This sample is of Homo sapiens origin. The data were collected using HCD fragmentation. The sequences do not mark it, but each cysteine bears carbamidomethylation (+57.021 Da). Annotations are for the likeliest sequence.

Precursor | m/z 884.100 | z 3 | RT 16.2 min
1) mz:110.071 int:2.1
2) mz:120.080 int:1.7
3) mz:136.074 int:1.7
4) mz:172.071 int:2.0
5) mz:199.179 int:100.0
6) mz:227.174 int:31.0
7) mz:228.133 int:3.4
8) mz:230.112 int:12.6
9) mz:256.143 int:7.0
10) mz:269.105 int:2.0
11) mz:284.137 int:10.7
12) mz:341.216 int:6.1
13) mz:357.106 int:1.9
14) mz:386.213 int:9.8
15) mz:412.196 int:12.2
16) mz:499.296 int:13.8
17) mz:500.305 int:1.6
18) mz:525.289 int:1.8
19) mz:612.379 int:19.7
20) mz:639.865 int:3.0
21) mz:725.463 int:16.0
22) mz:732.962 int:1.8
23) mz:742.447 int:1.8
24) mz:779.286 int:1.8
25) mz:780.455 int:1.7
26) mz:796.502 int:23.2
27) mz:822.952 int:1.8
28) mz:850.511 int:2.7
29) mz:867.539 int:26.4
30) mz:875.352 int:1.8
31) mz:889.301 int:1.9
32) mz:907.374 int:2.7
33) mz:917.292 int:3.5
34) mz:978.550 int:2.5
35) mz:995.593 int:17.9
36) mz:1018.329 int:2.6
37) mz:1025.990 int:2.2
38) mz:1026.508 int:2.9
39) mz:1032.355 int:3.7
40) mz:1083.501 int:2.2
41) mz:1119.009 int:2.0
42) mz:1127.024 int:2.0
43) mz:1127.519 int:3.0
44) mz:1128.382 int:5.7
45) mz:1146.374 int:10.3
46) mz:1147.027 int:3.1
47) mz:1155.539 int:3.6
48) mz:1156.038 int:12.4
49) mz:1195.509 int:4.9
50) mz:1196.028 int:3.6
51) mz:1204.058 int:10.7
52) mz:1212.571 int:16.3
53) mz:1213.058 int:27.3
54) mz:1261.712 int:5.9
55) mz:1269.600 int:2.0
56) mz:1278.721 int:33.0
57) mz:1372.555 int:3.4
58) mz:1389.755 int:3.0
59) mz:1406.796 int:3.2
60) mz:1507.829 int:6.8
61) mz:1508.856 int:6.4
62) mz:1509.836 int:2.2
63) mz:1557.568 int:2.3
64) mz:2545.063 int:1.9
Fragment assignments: 230.112 [y_2 +PN] | 386.213 [y_3 +R] | 499.296 [y_4 +L] | 612.379 [y_5 +L] | 725.463 [y_6 +L] | 796.502 [y_7 +A] | 867.539 [y_8 +A] | 995.593 [y_9 +Q] | 1278.721 [y_11 +PW] | 639.865 [y_11(2+)] | 1507.829 [y_13 +TQ] | 822.952 [y_14(2+) +H] | 1025.990 [y_17(2+) +CDM] | 1083.501 [y_18(2+) +D] | 1127.024 [y_19(2+) +S] | 1155.539 [y_20(2+) +G] | 227.174 [b_2 +II] | 341.216 [b_3 +N] | 875.352 [b_8] | 1372.555 [b_12] | 850.511 [y_8-17] | 1389.755 [y_12-17] | 1147.027 [y_20-17(2+)] | 199.179 [a_2] | 172.071 [int NG] | 228.133 [int IN] | 256.143 [int PW-28] | 269.105 [int MH] | 284.137 [int PW] | 412.196 [int QPW] | 110.071 [imm H] | 1127.519 [y_19(2+) 13C]
Peptide: IINGSDCDMHTQPWQAALLLRPN
Match probability: 0.99
Modifications: only the fixed ones; Molecular formula: C114H180N34O35S2; Theoretical neutral mass: 2649.2792 Da; Matched intensity: 72%; Bond coverage: 17 of 22; From protein: Kallikrein-5 (KLK5, Q9Y337); Species: Homo sapiens; Neutral mass: 2649.278 Da